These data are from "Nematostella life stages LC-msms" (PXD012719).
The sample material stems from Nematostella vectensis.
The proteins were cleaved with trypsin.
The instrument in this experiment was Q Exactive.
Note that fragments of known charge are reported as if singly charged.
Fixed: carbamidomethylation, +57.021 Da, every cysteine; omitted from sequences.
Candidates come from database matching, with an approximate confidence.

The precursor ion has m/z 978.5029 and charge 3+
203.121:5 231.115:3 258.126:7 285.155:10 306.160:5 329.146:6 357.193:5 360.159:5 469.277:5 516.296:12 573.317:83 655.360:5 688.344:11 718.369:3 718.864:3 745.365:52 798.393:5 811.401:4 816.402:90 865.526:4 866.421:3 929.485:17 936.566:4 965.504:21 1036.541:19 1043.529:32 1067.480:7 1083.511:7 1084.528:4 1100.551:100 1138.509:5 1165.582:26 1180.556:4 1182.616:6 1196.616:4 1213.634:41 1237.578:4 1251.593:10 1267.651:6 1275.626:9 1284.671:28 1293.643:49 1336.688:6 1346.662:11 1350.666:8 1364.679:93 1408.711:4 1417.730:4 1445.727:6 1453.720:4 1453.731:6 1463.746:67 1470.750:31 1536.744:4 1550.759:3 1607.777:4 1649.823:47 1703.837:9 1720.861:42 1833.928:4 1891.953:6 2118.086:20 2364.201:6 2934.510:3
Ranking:
#1 LLSSVHDNVAEQAVWALGNIAGDGPLMR (prob. 99%)
PTMs: none; Calculated monoisotopic mass: 2932.4865 Da; Precursor error: +0.1 ppm; Explained intensity: 87%; Backbone bonds with an ion: 17 of 27; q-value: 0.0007; From protein: Importin subunit alpha (NEMVEDRAFT_v1g195115, A7T055); Location: 164-191; Species: Nematostella vectensis; Observed mass: 2932.487 Da; Stretches of unproven order: L1-V9, P25-L26, M27-R28
Peaks accounted for: 306.160 [y2 +MR]; 516.296 [y4 +PL]; 573.317 [y5 +G]; 688.344 [y6 +D]; 745.365 [y7 +G]; 816.402 [y8 +A]; 929.485 [y9 +I]; 1043.529 [y10 +N]; 1100.551 [y11 +G]; 1213.634 [y12 +L]; 1284.671 [y13 +A]; 1470.750 [y14 +W]; 965.504 [b9]; 1036.541 [b10 +A]; 1165.582 [b11 +E]; 1293.643 [b12 +Q]; 1364.679 [b13 +A]; 1463.746 [b14 +V]; 1649.823 [b15 +W]; 1720.861 [b16 +A]; 2118.086 [b20]; 798.393 [y8-H2O]; 1196.616 [y12-NH3]; 1267.651 [y13-NH3]; 1453.720 [y14-NH3]; 1275.626 [b12-H2O]; 1346.662 [b13-H2O]; 1445.727 [b14-H2O]; 1703.837 [b16-NH3]; 1336.688 [a13]; 285.155 [NVA internal]; 329.146 [DNV internal]; 357.193 [AVW internal]